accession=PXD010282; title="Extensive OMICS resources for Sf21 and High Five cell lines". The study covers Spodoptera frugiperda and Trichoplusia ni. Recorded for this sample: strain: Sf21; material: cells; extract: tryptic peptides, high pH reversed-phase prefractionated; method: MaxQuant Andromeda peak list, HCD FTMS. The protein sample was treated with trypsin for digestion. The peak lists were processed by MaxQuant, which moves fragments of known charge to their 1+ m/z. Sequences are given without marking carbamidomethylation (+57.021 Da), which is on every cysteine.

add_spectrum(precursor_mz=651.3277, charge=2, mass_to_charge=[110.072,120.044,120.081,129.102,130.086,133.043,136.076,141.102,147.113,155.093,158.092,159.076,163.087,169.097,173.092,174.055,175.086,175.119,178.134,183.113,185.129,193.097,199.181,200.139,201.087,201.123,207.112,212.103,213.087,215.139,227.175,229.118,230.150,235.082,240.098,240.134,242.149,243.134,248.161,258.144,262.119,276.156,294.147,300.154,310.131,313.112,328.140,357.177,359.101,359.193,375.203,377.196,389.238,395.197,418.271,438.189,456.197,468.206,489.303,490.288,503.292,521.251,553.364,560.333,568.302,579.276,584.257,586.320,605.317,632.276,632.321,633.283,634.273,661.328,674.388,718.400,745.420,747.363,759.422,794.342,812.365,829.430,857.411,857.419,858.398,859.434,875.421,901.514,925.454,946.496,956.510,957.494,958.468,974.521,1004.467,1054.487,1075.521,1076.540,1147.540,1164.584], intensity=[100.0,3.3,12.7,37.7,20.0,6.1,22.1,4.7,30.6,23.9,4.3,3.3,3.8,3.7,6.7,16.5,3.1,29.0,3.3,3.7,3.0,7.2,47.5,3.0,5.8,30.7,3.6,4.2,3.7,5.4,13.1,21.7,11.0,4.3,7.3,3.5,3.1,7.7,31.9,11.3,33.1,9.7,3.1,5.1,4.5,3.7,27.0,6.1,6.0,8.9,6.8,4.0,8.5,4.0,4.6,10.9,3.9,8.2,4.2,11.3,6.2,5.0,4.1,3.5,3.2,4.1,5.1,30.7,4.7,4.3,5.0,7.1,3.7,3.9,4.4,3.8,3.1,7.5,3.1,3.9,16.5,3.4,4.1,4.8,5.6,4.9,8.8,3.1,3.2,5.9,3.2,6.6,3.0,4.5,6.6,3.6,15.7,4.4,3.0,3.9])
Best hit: HW(kyn)QQLDLETK
Conf.: toss-up, 45%
Could also be: HW(kyn)QQLDIETK [toss-up, 45%]
I/L variants: identical fragment masses.
Fragment assignments for the first candidate:
110.072	immonium H
129.102	y1-H2O
130.086	y1-NH3
147.113	y1
230.150	y2-H2O
248.161	y2
310.131	b2-H2O
328.140	b2
357.177	internal QLD
359.193	y3-H2O
377.196	y3
438.189	b3-H2O
456.197	b3
490.288	y4
584.257	b4
605.317	y5
718.400	y6
794.342	b6-H2O
812.365	b6
829.430	y7-NH3
925.454	b7
956.510	y8-H2O
957.494	y8-NH3
974.521	y8
1054.487	b8
1164.584	y9